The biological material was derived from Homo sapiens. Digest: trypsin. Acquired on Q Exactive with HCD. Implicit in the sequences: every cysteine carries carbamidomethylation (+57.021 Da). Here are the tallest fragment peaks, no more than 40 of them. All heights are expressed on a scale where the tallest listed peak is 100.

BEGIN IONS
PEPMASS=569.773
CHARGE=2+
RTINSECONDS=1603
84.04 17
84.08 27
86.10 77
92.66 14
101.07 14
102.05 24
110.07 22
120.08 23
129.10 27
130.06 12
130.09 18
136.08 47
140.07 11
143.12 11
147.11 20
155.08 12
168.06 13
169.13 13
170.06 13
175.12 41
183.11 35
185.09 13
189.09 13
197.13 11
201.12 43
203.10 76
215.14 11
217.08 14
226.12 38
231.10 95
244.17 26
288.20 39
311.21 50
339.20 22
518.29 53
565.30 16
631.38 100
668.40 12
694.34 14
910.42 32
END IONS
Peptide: EVSEENYIR (prob. 99%)
Modified residues: none
Chemical formula: C48H75N13O19
Backbone bonds with an ion: 5 of 8
From protein: Transcobalamin-1 (TCN1, P20061)
Position in protein: 27-35
Taxon: Homo sapiens
Specificity: one end was not made by the enzyme
Order not shown by the fragments: E1-V2, S3-E4, N6-Y7
What each peak is: y1 at 175.12, y2 at 288.20, y4 at 565.30, y5 at 694.34, y7 at 910.42, a1 at 102.05, a2 at 201.12, E-H2O immonium at 84.04, L/I immonium at 86.10, Y immonium at 136.08